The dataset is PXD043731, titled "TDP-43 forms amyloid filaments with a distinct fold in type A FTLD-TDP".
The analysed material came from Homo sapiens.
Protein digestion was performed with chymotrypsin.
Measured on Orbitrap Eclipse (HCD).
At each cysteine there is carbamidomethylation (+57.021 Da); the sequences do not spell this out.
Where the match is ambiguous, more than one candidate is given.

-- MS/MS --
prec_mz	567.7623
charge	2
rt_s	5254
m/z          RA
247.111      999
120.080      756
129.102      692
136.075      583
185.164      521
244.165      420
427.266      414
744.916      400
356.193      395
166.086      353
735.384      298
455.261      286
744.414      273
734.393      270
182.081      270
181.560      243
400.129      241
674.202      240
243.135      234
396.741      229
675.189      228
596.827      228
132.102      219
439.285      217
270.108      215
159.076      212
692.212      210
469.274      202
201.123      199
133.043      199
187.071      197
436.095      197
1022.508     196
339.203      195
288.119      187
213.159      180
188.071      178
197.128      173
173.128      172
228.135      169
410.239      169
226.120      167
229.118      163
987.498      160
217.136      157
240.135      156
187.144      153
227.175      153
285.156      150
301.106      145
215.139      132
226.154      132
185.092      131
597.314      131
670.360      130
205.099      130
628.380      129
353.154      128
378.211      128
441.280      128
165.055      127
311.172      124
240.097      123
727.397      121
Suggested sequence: no confident match
Observed mass: 1133.510 Da